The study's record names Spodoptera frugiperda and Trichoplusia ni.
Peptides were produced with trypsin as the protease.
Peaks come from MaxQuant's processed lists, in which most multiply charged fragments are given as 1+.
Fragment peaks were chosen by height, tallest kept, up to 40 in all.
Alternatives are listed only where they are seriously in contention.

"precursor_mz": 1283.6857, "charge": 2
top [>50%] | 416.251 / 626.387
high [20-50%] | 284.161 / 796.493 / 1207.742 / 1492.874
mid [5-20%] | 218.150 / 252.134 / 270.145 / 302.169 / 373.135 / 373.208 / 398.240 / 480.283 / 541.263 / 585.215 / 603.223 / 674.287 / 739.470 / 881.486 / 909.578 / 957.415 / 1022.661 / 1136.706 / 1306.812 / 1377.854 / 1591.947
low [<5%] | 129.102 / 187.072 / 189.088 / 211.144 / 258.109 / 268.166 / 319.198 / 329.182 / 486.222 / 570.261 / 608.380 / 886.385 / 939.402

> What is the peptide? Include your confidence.
STLAGEDTEAVDAVANLLGLPLPTAK (99%)

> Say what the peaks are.
y1-H2O	129.10
internal GE	187.07
b2	189.09
internal LP	211.14
y2	218.15
internal PTA-H2O	252.13
internal AGE	258.11
internal GLP	268.17
internal PTA	270.15
b3-H2O	284.16
b3	302.17
y3	319.20
internal AGED	373.14
b4	373.21
y4-H2O	398.24
y4	416.25
internal PLPTA	480.28
b6-H2O	541.26
y6-H2O	608.38
y6	626.39
y7	739.47
y8	796.49
b9-H2O	886.39
y9	909.58
b10-H2O	957.42
y10	1022.66
y11	1136.71
y12	1207.74
y13	1306.81
y14	1377.85
y15	1492.87
y16	1591.95

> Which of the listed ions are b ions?
b2, b3 and b4.

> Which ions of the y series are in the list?
y2, y3, y4, y6, y7, y8, y9, y10, y11, y12, y13, y14, y15 and y16.

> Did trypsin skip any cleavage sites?
Missed cleavages: none.